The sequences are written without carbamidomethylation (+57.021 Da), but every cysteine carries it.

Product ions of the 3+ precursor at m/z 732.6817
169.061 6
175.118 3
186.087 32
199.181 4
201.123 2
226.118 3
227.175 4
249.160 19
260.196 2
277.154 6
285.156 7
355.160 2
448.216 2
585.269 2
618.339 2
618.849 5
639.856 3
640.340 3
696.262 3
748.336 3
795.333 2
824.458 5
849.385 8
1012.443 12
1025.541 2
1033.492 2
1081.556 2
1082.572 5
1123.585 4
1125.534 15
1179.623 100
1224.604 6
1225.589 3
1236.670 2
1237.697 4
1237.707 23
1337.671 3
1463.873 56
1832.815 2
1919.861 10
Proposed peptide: LYSGDCYLVLYTYHSGER
Estimated confidence: 90%
Formula: C99H142N24O31S | Precursor error: +10.9 ppm | Cleavages seen: 12 of 17 | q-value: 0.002 | Precursor neutral mass: 2195.023 Da | Residues the ladder does not order: L1-Y2, G4-C6, S15-E17
Fragment matches: 175.118 -> y1; 249.160 -> a2; 277.154 -> b2; 448.216 -> y4; 585.269 -> y5; 696.262 -> b6; 748.336 -> y6; 849.385 -> y7; 1012.443 -> y8; 1125.534 -> y9; 1224.604 -> y10; 1337.671 -> y11; 1832.815 -> y15; 1919.861 -> y16

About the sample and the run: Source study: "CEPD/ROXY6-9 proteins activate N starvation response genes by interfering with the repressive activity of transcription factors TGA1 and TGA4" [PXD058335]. The sample comes from Arabidopsis thaliana. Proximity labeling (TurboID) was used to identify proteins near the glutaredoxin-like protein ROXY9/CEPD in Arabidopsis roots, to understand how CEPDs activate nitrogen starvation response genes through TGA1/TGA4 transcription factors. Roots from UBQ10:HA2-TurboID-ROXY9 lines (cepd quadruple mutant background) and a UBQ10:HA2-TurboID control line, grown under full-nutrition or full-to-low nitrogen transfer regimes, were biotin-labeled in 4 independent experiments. Experimental condition: strain: Col-0; material: root; treatment: biotin 150 µM, 1 h; extract: streptavidin pull-down of biotinylated proteins. For digestion, trypsin was used. Run on Q Exactive HF. Processing: isotope clusters collapsed and converted to charge 1; other peaks left as measured.